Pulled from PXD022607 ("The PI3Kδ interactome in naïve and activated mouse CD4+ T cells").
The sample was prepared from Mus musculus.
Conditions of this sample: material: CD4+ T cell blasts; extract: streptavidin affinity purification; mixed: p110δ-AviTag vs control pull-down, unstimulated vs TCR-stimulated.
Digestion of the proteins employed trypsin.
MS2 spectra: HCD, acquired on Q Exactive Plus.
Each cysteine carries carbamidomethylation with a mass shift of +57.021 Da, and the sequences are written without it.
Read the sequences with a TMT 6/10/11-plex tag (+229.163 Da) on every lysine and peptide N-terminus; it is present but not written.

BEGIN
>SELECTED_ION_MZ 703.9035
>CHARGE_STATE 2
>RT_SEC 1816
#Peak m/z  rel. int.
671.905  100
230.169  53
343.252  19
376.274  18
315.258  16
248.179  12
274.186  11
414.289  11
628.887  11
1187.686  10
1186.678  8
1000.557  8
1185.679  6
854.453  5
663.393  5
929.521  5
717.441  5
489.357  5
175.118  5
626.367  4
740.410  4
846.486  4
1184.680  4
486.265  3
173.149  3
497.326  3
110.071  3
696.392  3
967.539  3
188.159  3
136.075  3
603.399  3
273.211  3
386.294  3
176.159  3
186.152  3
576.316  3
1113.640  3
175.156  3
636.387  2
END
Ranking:
1. LAM(ox)ENNIK, probability 99%
Modified residues: oxidation on M3; Formula: C55[13C]8H109N13[15N]2O18S; Calculated mass: 1405.8005 Da; Error: -5.7 ppm; Share of listed intensity explained: 71%; Protein match: Lipoamide acyltransferase component of branched-chain alpha-keto acid dehydrogenase complex, mitochondrial (Dbt, P53395); Residues: 180-187; Observed mass: 1405.792 Da
Annotation: 376.274 -> y1 +K, 489.357 -> y2 +I, 603.399 -> y3 +N, 717.441 -> y4 +N, 846.486 -> y5 +E, 343.252 -> b1 +L, 414.289 -> b2 +A, 929.521 -> y6-64, 1000.557 -> y7-64, 497.326 -> b3-64, 626.367 -> b4-64, 740.410 -> b5-64, 854.453 -> b6-64, 967.539 -> b7-64, 315.258 -> a1, 386.294 -> a2, 671.905 -> p-64(2+), 230.169 -> intact tag